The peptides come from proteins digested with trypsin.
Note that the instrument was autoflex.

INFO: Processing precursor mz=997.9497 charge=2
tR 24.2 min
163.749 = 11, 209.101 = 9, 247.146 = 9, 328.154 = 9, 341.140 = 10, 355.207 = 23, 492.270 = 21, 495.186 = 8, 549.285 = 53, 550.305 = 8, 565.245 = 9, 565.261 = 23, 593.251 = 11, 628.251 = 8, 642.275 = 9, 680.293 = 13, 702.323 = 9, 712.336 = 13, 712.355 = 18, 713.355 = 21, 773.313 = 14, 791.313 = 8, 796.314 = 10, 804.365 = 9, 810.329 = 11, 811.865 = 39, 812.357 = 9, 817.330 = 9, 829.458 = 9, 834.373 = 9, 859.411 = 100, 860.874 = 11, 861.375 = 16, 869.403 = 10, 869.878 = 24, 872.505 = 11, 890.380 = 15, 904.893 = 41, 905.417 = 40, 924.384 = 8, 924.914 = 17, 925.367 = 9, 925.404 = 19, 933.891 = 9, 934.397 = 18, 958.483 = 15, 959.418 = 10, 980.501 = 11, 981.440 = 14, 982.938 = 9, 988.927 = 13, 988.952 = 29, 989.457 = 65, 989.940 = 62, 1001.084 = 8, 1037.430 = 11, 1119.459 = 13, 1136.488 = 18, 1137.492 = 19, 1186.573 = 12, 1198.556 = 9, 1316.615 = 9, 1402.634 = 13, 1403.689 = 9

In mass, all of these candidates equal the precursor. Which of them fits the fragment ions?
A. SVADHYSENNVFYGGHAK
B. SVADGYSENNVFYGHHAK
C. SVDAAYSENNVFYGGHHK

Best fit: B

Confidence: confident, 99%
What each peak is:
859.411,y7
989.457,prec-NH3^2
549.285,y5
904.893,y16^2
811.865,y14^2
988.952,prec-H2O^2
355.207,y3
565.261,a6
492.270,y4
1137.492,b11+i
712.355,y6
1136.488,b11
924.914,b17^2
861.375,y15-NH3^2+i
958.483,y8
680.293,b7
1402.634,y12
1119.459,b11-NH3
1186.573,y10
593.251,b6
1037.430,b10
860.874,y15-NH3^2
209.101,int HA
791.313,b8-H2O